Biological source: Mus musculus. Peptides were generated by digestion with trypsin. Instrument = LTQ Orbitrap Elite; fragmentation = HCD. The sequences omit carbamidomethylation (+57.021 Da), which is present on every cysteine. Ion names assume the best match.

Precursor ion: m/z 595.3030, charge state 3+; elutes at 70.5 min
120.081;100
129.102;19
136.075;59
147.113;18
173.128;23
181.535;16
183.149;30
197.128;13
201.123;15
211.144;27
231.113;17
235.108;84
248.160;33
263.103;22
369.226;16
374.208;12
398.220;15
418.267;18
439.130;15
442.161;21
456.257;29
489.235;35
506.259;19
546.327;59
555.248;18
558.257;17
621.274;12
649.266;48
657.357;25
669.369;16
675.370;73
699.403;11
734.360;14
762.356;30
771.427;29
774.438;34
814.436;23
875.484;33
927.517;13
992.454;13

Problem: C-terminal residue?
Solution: K, that is, lysine.

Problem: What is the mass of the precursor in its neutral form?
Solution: The neutral mass is 1782.887 Da, from (m/z − 1.00728) × 3.

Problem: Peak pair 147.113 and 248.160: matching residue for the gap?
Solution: The spacing of 101.047 matches threonine (T), whose residue mass is 101.048.

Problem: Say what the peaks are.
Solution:
* 120.081 = imm F
* 129.102 = y1-H2O
* 136.075 = imm Y
* 147.113 = y1
* 183.149 = a2
* 201.123 = y4-NH3++
* 211.144 = b2
* 248.160 = y2
* 374.208 = b3
* 418.267 = y4
* 439.130 = int. YDC
* 489.235 = b4
* 546.327 = y6
* 621.274 = a5
* 649.266 = b5
* 657.357 = y7-H2O
* 675.370 = y7
* 734.360 = a6
* 762.356 = b6
* 774.438 = y8
* 875.484 = y9
* 992.454 = b8-H2O

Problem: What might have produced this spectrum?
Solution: PLYDCIFTVEGAGLTK
Match confidence: high

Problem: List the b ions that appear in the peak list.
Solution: b2, b3, b4, b5 and b6.

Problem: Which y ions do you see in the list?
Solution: y1, y2, y4, y6, y7, y8 and y9.